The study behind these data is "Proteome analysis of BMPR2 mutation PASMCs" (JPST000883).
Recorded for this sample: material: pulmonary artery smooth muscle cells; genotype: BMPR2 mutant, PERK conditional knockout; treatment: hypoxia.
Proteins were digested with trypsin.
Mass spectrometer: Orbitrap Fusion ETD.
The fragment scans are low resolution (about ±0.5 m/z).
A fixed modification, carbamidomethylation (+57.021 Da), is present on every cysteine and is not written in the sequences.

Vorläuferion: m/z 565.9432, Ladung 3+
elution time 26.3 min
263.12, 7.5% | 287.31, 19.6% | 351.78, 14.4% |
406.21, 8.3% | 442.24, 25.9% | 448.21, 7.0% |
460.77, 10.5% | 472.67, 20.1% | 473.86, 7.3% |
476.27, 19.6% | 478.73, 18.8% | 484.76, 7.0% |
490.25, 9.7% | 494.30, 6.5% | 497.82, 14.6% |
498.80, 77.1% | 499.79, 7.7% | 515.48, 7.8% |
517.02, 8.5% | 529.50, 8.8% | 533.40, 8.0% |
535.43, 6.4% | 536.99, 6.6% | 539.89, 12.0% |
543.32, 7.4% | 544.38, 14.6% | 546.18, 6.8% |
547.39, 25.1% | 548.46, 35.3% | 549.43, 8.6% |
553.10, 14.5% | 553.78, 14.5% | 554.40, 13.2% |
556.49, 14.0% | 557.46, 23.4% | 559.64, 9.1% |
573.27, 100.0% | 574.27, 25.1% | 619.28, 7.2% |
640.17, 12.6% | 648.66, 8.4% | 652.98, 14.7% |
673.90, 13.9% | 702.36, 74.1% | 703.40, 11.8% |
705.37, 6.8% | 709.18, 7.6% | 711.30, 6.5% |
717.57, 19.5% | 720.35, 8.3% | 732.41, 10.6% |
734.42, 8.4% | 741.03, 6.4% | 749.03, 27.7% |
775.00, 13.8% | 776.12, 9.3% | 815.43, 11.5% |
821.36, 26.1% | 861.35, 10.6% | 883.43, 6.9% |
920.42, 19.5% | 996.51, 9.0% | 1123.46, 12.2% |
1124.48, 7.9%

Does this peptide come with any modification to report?
Nope.

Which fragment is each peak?
y4	476.27
y5	573.27
y5 2+	287.31
y6	702.36
y6 2+	351.78
y8	920.42
y8 2+	460.77
y11 2+	652.98
y12 2+	717.57
y12 3+	478.73
y13 2+	775.00
b2	263.12
b8 2+	497.82
b9	1123.46
y5 iso1	574.27
y6 iso1	703.40
b9 iso1	1124.48

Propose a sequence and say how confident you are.
FDEKKQSMEPGFPR
Certainty: 99%

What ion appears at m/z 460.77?
At m/z 460.77 the ion is y8 2+, which denotes the last 8 residues (SMEPGFPR), charge 2+.

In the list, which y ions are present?
y4, y5, y6, y8, y11, y12 and y13.